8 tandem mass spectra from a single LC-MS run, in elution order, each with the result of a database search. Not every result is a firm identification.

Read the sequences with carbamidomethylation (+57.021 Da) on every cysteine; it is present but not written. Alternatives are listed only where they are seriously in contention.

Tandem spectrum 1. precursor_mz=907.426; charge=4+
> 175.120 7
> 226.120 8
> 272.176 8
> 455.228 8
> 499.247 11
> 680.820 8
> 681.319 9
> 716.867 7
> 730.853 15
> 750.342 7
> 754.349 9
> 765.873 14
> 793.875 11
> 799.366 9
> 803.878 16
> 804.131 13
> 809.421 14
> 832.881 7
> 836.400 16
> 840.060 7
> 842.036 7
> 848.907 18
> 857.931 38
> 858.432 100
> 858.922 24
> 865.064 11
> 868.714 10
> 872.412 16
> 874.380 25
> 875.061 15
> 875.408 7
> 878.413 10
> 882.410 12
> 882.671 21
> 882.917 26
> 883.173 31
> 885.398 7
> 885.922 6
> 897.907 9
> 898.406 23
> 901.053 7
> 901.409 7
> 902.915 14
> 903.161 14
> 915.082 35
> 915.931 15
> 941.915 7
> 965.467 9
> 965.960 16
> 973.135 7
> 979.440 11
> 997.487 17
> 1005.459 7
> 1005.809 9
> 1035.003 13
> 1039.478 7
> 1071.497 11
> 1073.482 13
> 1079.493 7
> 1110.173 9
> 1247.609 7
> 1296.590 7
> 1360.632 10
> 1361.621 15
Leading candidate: IWDPTPSHTPAGAATPGRGDT(+79.97)PGHATPGHGGATSSAR, probability 30%; IWDPTPSHTPAGAAT(+79.97)PGRGDTPGHATPGHGGATSSAR, probability 20%; anything else, probability 50%
These differ only in where the modification sits.
Precursor neutral mass: 3625.675 Da
Ions assigned (top candidate): precursor-H3PO4++++ isotope 883.17, precursor-H3PO4++++ 882.92, y29+++ 898.41, y11 997.49, y34++++ 803.88, y16++ 730.85, precursor-H2O++++ 902.92, precursor-NH3++++ 903.16, y34++++ isotope 804.13, b21-H3PO4++ 1035.00, y10-H2O 882.41, y34+++ 1071.50, y11++ 499.25, a2 272.18, y15+++ 455.23, int PAG 226.12, y28++ 1296.59, y1 175.12, y32+++ 1005.46, y28-H3PO4++ 1247.61

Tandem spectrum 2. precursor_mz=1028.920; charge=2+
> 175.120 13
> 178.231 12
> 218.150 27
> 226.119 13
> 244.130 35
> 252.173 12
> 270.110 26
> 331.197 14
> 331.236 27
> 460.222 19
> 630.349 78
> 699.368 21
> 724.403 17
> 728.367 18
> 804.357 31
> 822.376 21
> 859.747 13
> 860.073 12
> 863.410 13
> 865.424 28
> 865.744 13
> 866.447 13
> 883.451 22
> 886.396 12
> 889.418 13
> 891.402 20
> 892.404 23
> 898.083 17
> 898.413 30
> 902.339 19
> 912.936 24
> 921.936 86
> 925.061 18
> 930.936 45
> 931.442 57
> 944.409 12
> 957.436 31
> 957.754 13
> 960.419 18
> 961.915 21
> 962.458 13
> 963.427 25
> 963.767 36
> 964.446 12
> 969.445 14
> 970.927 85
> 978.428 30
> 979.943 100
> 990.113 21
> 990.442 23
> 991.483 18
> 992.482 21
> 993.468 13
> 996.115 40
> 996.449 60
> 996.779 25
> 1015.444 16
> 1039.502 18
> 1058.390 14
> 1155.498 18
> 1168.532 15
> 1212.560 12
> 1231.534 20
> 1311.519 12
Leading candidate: KDS(+79.97)FSQESSPSS(+79.97)PSDLAK, probability 40%; KDSFS(+79.97)QESSPSS(+79.97)PSDLAK, probability 40%; anything else, probability 20%
These differ only in where the modification sits.
Protein match: Protein piccolo (Pclo, Q9QYX7); Residues: 1330-1347; Precursor neutral mass: 2055.825 Da
Ions assigned (top candidate): y6 630.35, b2 244.13, b7-H3PO4 804.36, b9-H3PO4 978.43, y2 218.15, y3 331.24, y9-H2O 963.43, y9-H3PO4 883.45, y7-H3PO4 699.37, b7 902.34, b4-H3PO4 460.22, y11 1155.50, b9-H2O 1058.39, b2-H2O 226.12

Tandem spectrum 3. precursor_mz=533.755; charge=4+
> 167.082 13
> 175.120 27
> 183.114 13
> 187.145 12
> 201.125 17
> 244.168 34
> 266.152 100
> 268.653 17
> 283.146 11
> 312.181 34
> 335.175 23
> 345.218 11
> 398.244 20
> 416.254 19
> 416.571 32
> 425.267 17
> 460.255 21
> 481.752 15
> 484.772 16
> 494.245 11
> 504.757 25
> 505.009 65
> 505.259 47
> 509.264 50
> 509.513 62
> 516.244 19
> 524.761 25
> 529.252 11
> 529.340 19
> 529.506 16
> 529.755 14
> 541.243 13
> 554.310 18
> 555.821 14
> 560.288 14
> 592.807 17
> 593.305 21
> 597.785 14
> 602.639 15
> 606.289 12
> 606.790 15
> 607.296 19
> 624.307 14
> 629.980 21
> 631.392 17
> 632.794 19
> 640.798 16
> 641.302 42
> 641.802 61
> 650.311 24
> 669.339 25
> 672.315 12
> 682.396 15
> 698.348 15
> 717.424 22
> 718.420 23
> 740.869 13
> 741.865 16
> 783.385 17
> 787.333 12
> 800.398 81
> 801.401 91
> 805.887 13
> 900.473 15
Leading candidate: KEVS(+79.97)MDDHKLSLDELHR, probability 95%
Monoisotopic mass: 2130.9769 Da; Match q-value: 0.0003; Protein match: Sodium/potassium-transporting ATPase subunit alpha-1 (Atp1a1, Q8VDN2); Residues: 37-53; Precursor neutral mass: 2130.991 Da
Ions assigned: precursor-H3PO4++++ isotope 509.51, precursor-H3PO4++++ 509.26, y2 312.18, y10+++ 416.57, y1 175.12, y5 669.34, y5++ 335.18, y4 554.31, y4-H2O++ 268.65, y3 425.27, precursor-NH3++++ 529.51, y9++ 555.82, precursor-NH3++++ isotope 529.76, b13-H3PO4++ 740.87, b6-H3PO4 672.32, b7-H3PO4 787.33, precursor-H2O++++ 529.25

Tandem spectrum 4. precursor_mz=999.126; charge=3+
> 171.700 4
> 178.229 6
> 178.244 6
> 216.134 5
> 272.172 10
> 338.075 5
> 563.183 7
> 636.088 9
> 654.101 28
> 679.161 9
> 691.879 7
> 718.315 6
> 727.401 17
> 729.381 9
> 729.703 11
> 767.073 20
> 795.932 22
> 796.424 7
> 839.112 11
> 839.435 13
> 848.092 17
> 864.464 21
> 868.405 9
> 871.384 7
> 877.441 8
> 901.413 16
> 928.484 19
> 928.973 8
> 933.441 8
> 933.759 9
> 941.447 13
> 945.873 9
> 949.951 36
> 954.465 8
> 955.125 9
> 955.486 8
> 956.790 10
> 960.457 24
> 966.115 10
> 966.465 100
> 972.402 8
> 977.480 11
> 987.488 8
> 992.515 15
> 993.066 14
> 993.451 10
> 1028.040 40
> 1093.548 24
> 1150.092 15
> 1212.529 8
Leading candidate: (-17.03)-QSS(+79.97)DSELMAQQHHAASTGLASAAGPARPR, probability 35%; (-17.03)-QS(+79.97)SDSELMAQQHHAASTGLASAAGPARPR, probability 35%; (-17.03)-QSSDS(+79.97)ELMAQQHHAASTGLASAAGPARPR, probability 20%
These differ only in where the modification sits.
Protein match: SH3 and multiple ankyrin repeat domains protein 3 (Shank3, Q4ACU6); Residues: 1436-1464; Precursor neutral mass: 2994.356 Da
Ions assigned (top candidate): precursor-H3PO4+++ 966.47, y21++ 1028.04, y22++ 1093.55, y17++ 795.93, y18++ 864.46, y19++ 928.48, y16++ 727.40, y20++ 992.52, y23++ 1150.09, y2 272.17, precursor-NH3+++ 993.45, b6-H2O 679.16, y15++ 691.88, a3 338.08

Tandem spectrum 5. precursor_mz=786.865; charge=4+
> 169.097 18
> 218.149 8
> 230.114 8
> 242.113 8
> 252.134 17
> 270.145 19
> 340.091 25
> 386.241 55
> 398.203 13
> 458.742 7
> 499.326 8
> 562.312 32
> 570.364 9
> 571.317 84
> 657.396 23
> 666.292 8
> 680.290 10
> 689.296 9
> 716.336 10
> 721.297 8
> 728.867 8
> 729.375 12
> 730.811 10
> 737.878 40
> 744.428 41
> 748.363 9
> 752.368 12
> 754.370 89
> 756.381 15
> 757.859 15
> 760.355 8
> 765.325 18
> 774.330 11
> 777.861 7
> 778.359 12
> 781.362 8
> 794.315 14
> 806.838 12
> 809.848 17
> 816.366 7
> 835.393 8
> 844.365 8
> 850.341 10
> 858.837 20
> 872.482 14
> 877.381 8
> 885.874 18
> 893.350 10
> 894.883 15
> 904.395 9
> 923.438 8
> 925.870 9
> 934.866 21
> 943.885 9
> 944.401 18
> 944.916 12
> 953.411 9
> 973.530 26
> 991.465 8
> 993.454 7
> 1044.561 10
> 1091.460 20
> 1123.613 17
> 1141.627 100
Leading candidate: SAT(+79.97)PATDGRAT(+79.97)PATEESTVPATQSSALPAAK, probability 40%; S(+79.97)ATPATDGRAT(+79.97)PATEESTVPATQSSALPAAK, probability 30%; SAT(+79.97)PAT(+79.97)DGRATPATEESTVPATQSSALPAAK, probability 5%; S(+79.97)ATPAT(+79.97)DGRATPATEESTVPATQSSALPAAK, probability 5%; anything else, probability 20%
These differ only in where the modification sits.
Protein match: CaM kinase-like vesicle-associated protein (Camkv, Q3UHL1); Residues: 436-466; Precursor neutral mass: 3143.431 Da
Ions assigned (top candidate): y12 1141.63, y12++ 571.32, y4 386.24, y8 744.43, y12-H2O++ 562.31, y10 973.53, b3 340.09, y7 657.40, b16++ 858.84, b11-H3PO4 1091.46, int PAT 270.15, int PA 169.10, b16-H3PO4++ 809.85, int PAT-H2O 252.13, y12-H2O 1123.61, y9 872.48, b15++ 794.32, int PATQ 398.20, y11 1044.56, b17-H2O++ 893.35, b19-H3PO4++ 953.41, y6 570.36, b3-H3PO4 242.11, int TQ 230.11, y5 499.33, y2 218.15

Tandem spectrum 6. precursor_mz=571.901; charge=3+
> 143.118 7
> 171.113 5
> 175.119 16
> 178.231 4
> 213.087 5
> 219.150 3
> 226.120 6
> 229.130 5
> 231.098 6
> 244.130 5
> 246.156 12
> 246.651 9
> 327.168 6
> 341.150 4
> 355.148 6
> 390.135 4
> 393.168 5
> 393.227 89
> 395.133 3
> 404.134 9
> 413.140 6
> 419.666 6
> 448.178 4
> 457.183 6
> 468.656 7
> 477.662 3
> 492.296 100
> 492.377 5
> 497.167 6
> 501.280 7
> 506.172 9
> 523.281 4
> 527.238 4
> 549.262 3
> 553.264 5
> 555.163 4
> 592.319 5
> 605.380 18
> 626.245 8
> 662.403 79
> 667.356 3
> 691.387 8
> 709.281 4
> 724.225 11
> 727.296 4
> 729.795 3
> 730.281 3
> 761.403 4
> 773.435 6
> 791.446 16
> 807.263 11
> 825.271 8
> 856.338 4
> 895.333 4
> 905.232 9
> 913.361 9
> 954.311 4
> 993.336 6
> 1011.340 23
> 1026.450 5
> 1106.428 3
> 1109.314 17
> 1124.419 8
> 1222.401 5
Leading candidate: DKS(+79.97)DS(+79.97)ETEGLVFAR, probability 98%
Monoisotopic mass: 1712.6696 Da; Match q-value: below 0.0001; Protein match: Erythrocyte membrane protein band 4.1 like 1 (Epb41l1, E9PV14); Residues: 1323-1336; Precursor neutral mass: 1712.681 Da
Ions assigned: y4 492.30, y3 393.23, y6 662.40, b9-H3PO4 1011.34, y5 605.38, b9 1109.31, y1 175.12, y7 791.45, y2 246.16, b6-H3PO4 724.23, b7-H2O 905.23, b9-H3PO4++ 506.17, y4++ 246.65, b10-H3PO4 1124.42, b7-H3PO4 825.27, int GL-CO 143.12, int ET 231.10, b2-H2O 226.12, y7-H2O 773.44, b7-H3PO4++ 413.14, b10 1222.40, y2-NH3 229.13, b2 244.13, int ET-H2O 213.09, int GL 171.11, b8-H3PO4 954.31, b9++ 555.16, b8-H3PO4++ 477.66

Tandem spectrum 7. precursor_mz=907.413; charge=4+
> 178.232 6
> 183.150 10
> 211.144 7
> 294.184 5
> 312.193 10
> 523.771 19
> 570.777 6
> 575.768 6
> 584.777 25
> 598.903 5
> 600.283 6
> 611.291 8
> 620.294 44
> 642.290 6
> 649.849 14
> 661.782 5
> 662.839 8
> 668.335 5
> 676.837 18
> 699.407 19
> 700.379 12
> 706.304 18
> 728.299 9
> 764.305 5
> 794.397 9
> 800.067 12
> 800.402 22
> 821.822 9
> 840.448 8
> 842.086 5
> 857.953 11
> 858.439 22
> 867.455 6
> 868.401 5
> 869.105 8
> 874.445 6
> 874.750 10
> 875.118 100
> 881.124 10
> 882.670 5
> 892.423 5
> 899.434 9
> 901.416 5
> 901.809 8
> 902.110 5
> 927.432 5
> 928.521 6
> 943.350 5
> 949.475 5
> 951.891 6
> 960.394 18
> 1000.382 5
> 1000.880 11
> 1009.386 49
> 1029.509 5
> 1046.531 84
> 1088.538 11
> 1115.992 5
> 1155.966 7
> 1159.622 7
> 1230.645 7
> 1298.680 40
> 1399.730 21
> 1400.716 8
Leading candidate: GIHNFRAS(+79.97)GDYDNDCTNPITPLCTQPDQVIK, probability 80%; GIHNFRASGDY(+79.97)DNDCTNPITPLCTQPDQVIK, probability 10%
These differ only in where the modification sits.
Protein match: WD repeat-containing protein 48 (Wdr48, Q8BH57); Residues: 328-358; Precursor neutral mass: 3625.623 Da
Ions assigned (top candidate): b17++ 1009.39, y11 1298.68, y12 1399.73, y6 699.41, b17-H3PO4++ 960.39, y11++ 649.85, y12++ 700.38, y9 1088.54, b17-NH3++ 1000.88, int PIT 312.19, b14++ 821.82, b20-H2O++ 1155.97, int PLCTQ 600.28, y8 928.52, b20-H3PO4++ 1115.99, b17-H2O++ 1000.38, b13++ 764.31, int PIT-H2O 294.18, b16-H2O++ 943.35

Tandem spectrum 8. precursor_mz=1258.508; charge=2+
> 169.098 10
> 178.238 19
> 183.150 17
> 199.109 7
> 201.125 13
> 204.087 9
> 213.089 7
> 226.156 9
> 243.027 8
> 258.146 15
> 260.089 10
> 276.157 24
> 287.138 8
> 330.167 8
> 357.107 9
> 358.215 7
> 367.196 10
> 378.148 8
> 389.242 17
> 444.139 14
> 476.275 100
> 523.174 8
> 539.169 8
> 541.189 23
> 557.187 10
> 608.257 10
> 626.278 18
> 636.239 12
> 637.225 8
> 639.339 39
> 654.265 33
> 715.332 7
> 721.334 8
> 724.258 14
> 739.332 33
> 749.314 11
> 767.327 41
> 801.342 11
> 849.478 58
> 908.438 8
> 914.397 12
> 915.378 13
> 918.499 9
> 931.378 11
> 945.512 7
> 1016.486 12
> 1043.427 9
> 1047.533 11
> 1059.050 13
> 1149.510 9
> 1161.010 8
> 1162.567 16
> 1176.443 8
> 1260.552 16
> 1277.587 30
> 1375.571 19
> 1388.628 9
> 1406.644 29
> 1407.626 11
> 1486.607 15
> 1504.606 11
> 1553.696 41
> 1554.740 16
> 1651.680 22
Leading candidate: (+42.01)-ASGDDS(+79.97)PIFEDDES(+79.97)PLYSLEK, probability 85%; anything else, probability 15%
Monoisotopic mass: 2514.9605 Da; Protein match: Fas apoptotic inhibitory molecule 1 (Faim, D3Z3C1); Residues: 2-22; Precursor neutral mass: 2515.001 Da
Ions assigned: y4 476.28, y7 849.48, y13-H3PO4 1553.70, b8-H3PO4 767.33, y5 639.34, y11-H3PO4 1277.59, y12-H3PO4 1406.64, y2 276.16, y13 1651.68, y11 1375.57, y3 389.24, y10-H3PO4 1162.57, y10 1260.55, y2-H2O 258.15, y12-H2O 1486.61, int SL 201.13, b9-H3PO4 914.40, y8 1016.49, y12 1504.61, y9-H3PO4 1047.53, b6-H3PO4 557.19, int SGD 260.09, y8-H3PO4 918.50, b10-H3PO4 1043.43, int S(+79.97)PI 378.15, int SLE 330.17, int PIF 358.22

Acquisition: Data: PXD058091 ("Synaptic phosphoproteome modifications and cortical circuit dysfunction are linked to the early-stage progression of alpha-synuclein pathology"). The sample originates from Mus musculus. Conditions of this sample: strain: C57; material: sensorimotor cortex homogenate; treatment: alpha-synuclein preformed fibrils; time: 3 months post-injection; extract: phosphopeptide enrichment (PolyMAC). Proteins were digested with trypsin. Recorded with HCD fragmentation (instrument: Orbitrap Fusion Lumos).